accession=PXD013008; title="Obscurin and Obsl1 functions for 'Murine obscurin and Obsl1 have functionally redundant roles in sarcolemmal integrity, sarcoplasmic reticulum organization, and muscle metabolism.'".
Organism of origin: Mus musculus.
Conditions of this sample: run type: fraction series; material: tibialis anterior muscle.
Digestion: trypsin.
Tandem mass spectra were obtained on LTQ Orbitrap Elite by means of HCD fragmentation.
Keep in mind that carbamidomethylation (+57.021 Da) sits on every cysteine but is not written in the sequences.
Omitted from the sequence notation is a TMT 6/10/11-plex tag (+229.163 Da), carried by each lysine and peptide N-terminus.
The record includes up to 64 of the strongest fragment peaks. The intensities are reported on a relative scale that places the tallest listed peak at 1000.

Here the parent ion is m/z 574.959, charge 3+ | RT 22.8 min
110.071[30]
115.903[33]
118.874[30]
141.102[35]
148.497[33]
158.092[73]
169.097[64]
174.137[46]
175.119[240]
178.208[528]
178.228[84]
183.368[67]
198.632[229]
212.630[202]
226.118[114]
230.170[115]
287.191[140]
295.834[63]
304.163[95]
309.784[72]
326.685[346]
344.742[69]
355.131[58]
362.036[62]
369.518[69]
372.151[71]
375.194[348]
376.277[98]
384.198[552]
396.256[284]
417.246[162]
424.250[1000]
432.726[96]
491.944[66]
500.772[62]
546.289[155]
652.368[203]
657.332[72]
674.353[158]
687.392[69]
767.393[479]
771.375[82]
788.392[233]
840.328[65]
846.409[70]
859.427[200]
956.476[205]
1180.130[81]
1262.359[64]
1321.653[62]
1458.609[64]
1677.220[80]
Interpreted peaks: y1 +R = 175.119 | y2 +E = 304.163 | y3 +I = 417.246 | y4 +E = 546.289 | y5 +Q = 674.353 | y6 +N = 788.392 | y7 +A = 859.427 | y8 +P = 956.476 | b1 +G = 287.191 | b2 +H = 424.250 | b2^2 = 212.630 | b4 +LD = 652.368 | b4^2 = 326.685 | b5 +D = 767.393 | b5^2 = 384.198 | b6^2 +P = 432.726 | y1-NH3 = 158.092 | y6-NH3 = 771.375 | b5-H2O^2 = 375.194 | a2 = 396.256 | internal-PA-CO = 141.102 | internal-PA = 169.097 | internal-NQE = 372.151 | imm H = 110.071 | cleaved tag = 230.170
Call: GHLDDPANQEIER
Probability correct: 0.99
Also possible: none
Mods: only the fixed ones; Calculated monoisotopic mass: 1721.8536 Da; Backbone bonds with an ion: 11 of 12; Source protein: Aconitate hydratase, mitochondrial (Aco2, Q99KI0); Protein positions: 72-84; Protein's organism: Mus musculus; Stretches of unproven order: L3-D4